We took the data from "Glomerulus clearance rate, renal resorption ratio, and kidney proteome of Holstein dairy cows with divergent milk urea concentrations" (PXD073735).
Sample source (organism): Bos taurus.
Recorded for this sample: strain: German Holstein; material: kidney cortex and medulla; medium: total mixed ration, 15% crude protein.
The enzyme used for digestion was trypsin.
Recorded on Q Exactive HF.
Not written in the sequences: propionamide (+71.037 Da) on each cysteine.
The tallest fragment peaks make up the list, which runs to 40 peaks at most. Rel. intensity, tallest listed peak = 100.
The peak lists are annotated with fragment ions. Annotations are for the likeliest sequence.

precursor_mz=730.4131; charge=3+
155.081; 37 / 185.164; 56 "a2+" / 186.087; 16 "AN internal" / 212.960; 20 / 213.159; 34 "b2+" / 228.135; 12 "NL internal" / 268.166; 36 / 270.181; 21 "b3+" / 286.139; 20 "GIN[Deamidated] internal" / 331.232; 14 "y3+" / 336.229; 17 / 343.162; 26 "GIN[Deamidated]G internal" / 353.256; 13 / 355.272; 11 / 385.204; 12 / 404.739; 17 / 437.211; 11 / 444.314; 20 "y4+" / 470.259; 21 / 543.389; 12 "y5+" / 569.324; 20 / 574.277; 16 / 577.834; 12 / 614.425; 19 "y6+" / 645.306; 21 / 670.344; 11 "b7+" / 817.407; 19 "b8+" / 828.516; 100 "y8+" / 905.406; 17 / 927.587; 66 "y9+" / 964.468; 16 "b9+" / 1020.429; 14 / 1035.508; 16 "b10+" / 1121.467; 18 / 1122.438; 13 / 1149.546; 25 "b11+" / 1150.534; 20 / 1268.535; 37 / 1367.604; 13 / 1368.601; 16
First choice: VIGIN[Deamidated]GDFFANLVVDAVLAIK
ID confidence: 95%
Formula: C103H165N23O29; Calculated mass: 2188.2144 Da; Cleavages seen: 13 of 20; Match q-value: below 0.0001; Protein match: T-complex protein 1 subunit alpha (TCP1, Q32L40); Species: Bos taurus; Residues whose order the peaks leave open: V1-I2, I4-D7, V14-D15, A19-K21